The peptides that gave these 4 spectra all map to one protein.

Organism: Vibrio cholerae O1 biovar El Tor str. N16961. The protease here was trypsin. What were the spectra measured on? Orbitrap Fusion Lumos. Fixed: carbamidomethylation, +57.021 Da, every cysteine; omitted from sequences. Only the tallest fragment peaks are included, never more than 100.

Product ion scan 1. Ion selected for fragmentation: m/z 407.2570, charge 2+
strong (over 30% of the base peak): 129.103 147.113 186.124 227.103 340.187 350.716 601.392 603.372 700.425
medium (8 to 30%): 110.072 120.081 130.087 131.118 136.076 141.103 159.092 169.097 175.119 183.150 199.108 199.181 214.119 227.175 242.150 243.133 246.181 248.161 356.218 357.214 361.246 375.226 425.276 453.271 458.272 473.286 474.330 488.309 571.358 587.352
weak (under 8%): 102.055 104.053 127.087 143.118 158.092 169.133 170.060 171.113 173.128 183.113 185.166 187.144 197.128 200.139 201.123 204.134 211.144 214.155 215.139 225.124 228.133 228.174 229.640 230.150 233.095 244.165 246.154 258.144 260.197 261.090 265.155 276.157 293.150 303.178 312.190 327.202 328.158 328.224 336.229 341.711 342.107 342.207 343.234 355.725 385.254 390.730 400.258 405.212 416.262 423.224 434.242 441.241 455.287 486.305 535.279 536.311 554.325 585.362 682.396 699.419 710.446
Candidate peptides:
1. IPEIITK (confident, 99%)
Fragment assignments: y6(2+) at 350.716; y6 at 700.425; b3 at 340.187; y1 at 147.113; y1-H2O at 129.103; y5 at 603.372; y2 at 248.161; y4 at 474.330; y1-NH3 at 130.087; y3 at 361.246; b4 at 453.271; int EII at 356.218; a4 at 425.276; a2 at 183.150; y2-H2O at 230.150; b2 at 211.144; y6-H2O(2+) at 341.711; E immonium at 102.055; y5-H2O at 585.362; int IIT at 328.224; a3 at 312.190; y3-H2O at 343.234

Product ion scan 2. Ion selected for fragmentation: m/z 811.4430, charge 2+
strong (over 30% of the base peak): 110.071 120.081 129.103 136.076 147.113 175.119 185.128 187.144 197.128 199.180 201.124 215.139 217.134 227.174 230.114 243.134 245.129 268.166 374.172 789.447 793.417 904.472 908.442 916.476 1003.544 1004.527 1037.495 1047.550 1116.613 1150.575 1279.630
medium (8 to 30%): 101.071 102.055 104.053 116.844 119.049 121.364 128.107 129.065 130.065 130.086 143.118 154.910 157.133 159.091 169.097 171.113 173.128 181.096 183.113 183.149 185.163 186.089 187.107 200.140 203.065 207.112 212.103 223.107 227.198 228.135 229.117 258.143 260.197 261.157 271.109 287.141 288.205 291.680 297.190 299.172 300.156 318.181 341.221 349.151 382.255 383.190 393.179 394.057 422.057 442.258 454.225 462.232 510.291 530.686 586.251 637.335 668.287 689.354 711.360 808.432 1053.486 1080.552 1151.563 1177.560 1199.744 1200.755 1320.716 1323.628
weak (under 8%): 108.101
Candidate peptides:
1. ISTGFIVDSVSEVLR (confident, 99%)
Fragment assignments: y9 at 1003.544; F immonium at 120.081; y1 at 175.119; y8 at 904.472; b2 at 201.124; y7 at 789.447; a2 at 173.128; b2-H2O at 183.113; y12 at 1320.716; y2 at 288.205; E immonium at 102.055

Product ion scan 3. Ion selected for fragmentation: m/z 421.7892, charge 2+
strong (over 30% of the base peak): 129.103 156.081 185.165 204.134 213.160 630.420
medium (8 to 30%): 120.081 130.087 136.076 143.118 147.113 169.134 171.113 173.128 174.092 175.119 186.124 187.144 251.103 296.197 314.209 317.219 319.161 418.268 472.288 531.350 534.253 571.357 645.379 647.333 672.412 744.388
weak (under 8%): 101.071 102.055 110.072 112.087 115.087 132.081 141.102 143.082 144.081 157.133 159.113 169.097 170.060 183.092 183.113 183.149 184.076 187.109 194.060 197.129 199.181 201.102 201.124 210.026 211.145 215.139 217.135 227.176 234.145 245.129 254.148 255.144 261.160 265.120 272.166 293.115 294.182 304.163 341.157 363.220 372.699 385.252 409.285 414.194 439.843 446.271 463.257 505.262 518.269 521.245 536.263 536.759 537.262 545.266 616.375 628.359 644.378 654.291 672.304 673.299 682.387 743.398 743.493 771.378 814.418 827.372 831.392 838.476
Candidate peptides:
1. VIVITIGK (confident, 99%)
Fragment assignments: a2 at 185.165; y2 at 204.134; y6 at 630.420; y1-H2O at 129.103; b2 at 213.160; y4 at 418.268; y1 at 147.113; y5 at 531.350; y3 at 317.219; int VIT at 314.209; y1-NH3 at 130.087; y2-H2O at 186.124; int VIT-H2O at 296.197; y2-NH3 at 187.109; y4-NH3(2+) at 201.124

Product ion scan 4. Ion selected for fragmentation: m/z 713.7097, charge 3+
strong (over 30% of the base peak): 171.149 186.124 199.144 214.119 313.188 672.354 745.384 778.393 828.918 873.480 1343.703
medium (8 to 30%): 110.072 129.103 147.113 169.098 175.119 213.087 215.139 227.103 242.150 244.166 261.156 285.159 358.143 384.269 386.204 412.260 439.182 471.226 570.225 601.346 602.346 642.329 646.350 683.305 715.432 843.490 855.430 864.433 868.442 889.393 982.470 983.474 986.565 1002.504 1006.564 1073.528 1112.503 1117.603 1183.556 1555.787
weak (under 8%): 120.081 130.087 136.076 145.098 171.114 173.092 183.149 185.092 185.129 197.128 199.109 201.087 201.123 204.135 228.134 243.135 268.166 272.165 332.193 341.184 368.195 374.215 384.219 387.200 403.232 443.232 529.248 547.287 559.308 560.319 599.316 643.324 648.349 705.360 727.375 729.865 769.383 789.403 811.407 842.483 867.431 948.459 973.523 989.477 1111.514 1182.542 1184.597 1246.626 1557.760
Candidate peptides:
1. VVNVATPDPEMIKPTNTAGGK (confident, 99%)
Fragment assignments: y13(2+) at 672.354; b3 at 313.188; y8 at 745.384; a2 at 171.149; y15(2+) at 778.393; y2-H2O at 186.124; int VN at 214.119; b2 at 199.144; y9 at 873.480; y16(2+) at 828.918; y13 at 1343.703; y17(2+) at 864.433; y10 at 986.565; int PD at 213.087; y1-H2O at 129.103; int NVA at 285.159; int PEM at 358.143; y15 at 1555.787; y17-H2O(2+) at 855.430; y3 at 261.156; int PEMI at 471.226; y11 at 1117.603; int PE at 227.103; int NVAT at 386.204; int PDPEM at 570.225; b4 at 412.260; int PDPE at 439.182; y1 at 147.113; int PDPEMI at 683.305; int AT at 173.092; int VA at 171.114; y11(2+) at 559.308; y14(2+) at 729.865; y4 at 332.193; y8-H2O at 727.375; y2 at 204.135; int TP at 199.109; y1-NH3 at 130.087; y6 at 547.287; int PD-CO at 185.092; int AT-CO at 145.098; y15-H2O(2+) at 769.383

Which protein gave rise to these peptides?
Chemotaxis protein CheW (VC_1402, Q9KS58).

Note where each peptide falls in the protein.
VIVITIGK (89-96), VVNVATPDPEMIKPTNTAGGK (106-126), IPEIITK (216-222), ISTGFIVDSVSEVLR (449-463).

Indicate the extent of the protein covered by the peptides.
51 of its 520 residues (10%).